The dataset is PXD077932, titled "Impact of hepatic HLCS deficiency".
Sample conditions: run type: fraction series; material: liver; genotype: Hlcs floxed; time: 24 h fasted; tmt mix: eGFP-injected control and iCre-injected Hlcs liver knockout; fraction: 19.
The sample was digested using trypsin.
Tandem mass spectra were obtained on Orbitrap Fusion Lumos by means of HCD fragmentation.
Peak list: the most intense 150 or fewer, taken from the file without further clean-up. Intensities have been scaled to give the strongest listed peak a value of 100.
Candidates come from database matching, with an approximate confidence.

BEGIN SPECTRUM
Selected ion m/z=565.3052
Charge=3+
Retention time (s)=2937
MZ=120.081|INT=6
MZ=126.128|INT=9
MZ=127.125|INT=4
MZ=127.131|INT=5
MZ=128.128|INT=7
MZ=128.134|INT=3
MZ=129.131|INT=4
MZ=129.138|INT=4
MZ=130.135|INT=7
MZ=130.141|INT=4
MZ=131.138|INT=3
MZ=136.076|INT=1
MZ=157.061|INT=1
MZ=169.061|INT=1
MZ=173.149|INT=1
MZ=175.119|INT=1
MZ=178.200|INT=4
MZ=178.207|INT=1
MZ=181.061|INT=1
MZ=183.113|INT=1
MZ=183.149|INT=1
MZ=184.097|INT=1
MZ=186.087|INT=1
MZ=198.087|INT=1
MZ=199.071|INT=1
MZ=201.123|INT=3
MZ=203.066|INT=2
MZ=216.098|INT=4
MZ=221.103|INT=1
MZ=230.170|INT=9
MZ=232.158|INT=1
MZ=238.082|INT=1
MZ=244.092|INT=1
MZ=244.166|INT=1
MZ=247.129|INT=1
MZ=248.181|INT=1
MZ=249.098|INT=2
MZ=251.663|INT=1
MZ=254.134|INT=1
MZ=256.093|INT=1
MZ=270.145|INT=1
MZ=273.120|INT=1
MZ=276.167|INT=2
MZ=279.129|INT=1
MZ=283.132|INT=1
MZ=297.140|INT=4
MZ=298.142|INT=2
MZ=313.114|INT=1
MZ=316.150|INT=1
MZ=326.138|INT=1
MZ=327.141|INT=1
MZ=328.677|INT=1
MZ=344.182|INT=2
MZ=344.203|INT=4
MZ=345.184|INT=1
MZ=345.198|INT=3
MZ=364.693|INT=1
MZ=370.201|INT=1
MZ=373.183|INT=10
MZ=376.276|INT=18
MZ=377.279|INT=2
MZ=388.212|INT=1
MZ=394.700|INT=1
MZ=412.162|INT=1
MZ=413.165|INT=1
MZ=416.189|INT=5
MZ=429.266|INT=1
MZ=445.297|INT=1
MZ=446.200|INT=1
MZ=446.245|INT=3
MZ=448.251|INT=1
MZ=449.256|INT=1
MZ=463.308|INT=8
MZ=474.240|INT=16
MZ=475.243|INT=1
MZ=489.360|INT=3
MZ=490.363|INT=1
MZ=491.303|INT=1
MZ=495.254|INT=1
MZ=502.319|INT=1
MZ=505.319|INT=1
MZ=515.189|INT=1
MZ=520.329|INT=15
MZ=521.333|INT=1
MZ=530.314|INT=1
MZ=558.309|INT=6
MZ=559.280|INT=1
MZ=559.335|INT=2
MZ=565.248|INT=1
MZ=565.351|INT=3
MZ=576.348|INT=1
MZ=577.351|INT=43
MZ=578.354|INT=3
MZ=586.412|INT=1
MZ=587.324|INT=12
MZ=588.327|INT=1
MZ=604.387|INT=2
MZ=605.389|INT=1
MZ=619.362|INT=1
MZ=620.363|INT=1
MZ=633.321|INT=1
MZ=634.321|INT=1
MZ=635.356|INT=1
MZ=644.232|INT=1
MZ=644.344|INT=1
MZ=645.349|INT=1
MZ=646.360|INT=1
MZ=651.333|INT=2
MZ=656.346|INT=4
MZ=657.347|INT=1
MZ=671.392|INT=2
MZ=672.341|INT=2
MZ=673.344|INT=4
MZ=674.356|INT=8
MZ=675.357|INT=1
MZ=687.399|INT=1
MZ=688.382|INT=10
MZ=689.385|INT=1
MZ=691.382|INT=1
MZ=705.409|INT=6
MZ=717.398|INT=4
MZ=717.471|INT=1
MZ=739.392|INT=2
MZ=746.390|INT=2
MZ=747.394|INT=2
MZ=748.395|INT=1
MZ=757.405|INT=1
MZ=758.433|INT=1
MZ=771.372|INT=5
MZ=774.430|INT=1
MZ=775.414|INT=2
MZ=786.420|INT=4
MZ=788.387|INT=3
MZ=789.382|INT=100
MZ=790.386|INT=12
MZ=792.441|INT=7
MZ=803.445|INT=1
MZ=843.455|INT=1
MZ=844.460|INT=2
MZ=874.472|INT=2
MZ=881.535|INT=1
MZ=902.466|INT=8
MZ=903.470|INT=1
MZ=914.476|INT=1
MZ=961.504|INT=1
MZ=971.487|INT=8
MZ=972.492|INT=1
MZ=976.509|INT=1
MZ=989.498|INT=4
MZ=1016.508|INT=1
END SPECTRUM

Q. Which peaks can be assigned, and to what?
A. b5 (789.382), y4 (577.351), y1 (376.276), b2 (474.240), y3 (520.329), b5 M+1 (790.386), b3 (587.324), y5-NH3 (688.382), reporter ion (126.128), tag ion (230.170), b6 (902.466), b4 (674.356), y2 (463.308), b7-H2O (971.487), y6 (792.441), reporter ion (128.128), reporter ion (130.135), y5 (705.409), reporter ion (127.131), b5-H2O (771.372), reporter ion (130.141), reporter ion (127.125), reporter ion (129.138), reporter ion (129.131), b4-H2O (656.346), y5-H2O++ (344.203), b7 (989.498), internal SQ (216.098), y4 M+1 (578.354), internal LS (201.123), reporter ion (128.134), reporter ion (131.138), b1 (345.198), a2 (446.245), a3 (559.335), a6 (874.472), y1 M+1 (377.279), y6-NH3 (775.414), internal LSD-H2O (298.142), internal SD (203.066), y2++ (232.158), y5-H2O (687.399), internal SQ-H2O (198.087), a7 (961.504), y3-H2O++ (251.663), y6-H2O (774.430), b6 M+1 (903.470), b7-H2O M+1 (972.492), b3 M+1 (588.327), b2 M+1 (475.243), b4 M+1 (675.357), y5-NH3 M+1 (689.385), y3-H2O (502.319), y3 M+1 (521.333), a4 (646.360), internal QG (186.087), y6-NH3++ (388.212), internal SQG (273.120), b4-H2O M+1 (657.347), internal LS-H2O (183.113), internal LSD (316.150), y2-H2O (445.297)

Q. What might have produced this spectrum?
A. [TMT6plex]-DELSDISQGGSK[TMT6plex] - very strong

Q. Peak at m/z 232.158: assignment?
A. At m/z 232.158: y2++, corresponding to the last 2 residues (SK), charge 2+.